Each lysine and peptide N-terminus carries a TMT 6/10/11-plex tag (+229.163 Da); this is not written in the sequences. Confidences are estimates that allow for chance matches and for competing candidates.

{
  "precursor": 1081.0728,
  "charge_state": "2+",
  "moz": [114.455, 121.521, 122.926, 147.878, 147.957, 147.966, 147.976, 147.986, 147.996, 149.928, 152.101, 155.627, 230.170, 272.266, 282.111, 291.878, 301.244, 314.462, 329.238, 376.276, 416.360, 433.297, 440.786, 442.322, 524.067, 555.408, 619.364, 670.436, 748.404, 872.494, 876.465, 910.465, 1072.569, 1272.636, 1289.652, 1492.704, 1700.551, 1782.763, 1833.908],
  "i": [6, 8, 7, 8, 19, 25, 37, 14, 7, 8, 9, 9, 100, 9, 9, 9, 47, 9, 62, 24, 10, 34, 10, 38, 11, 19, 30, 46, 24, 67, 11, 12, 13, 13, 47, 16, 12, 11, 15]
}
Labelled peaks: 376.28: y_1 | 433.30: y_2 | 619.36: y_4 | 748.40: y_5 | 876.47: y_6 | 1289.65: y_10 | 329.24: b_1 | 442.32: b_2 | 555.41: b_3 | 670.44: b_4 | 872.49: b_6 | 1272.64: y_10-NH3 | 301.24: a_1 | 1072.57: parent-NH3++ | 230.17: whole tag
Sequence: VLLDSDPTSQQEGEGK
Confidence: 0.99
Other candidates: none in contention
Calculated mass: 2160.1316 Da
Precursor error: -0.2 ppm
Matched intensity: 67%
Bond coverage: 10 of 15
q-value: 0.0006
Order not shown by the fragments: S5-D6, P7-Q10, G13-E14

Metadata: The biological source of the sample is Canis lupus familiaris. Sample details: strain: MDCK-II. Enzymatic digestion was performed using trypsin. Source instrument: Orbitrap Fusion Lumos.